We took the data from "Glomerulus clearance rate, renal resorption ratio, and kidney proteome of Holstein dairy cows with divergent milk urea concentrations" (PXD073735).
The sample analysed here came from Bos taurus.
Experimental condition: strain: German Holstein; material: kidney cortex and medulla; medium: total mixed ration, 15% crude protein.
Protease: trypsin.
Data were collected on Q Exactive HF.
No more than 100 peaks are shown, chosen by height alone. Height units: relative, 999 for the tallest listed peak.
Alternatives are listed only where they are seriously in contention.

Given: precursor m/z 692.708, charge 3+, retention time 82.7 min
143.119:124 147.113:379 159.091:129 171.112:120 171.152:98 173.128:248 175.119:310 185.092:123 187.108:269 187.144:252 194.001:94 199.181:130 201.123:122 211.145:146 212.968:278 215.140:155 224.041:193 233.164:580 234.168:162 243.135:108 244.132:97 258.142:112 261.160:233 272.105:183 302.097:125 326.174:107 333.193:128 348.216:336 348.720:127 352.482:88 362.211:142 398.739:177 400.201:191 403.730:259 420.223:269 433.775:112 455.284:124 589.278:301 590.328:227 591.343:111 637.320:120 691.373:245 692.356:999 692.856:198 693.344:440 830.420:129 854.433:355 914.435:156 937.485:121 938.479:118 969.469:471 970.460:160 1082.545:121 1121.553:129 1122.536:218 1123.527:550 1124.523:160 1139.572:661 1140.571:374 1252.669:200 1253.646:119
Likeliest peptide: PC(+71.04)KPLITLGLDYTGISWK - 99%
Chemical formula: C97H154N22O26S
Calculated monoisotopic mass: 2075.1125 Da
Share of listed intensity explained: 33%
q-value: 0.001
From protein: Xaa-Pro aminopeptidase 1 (XPNPEP1, Q1JPJ2)
Protein positions: 162-179
Neutral mass: 2075.102 Da
Order not fixed by the main ion series: P1-C2, P4-I6, Y12-T13, G14-I15
Annotated peaks: 147.113 [y1+]; 159.091 [W immonium]; 272.105 [b2+]; 333.193 [y2+]; 362.211 [b6++]; 400.201 [b3+]; 403.730 [b7-H2O++]; 420.223 [y3+]; 590.328 [y5+]; 854.433 [y7+]; 969.469 [y8+]; 1082.545 [y9+]; 1121.553 [y10-H2O+]; 1122.536 [y10-NH3+]; 1139.572 [y10+]; 1140.571 [y10+ 13C]; 1252.669 [y11+]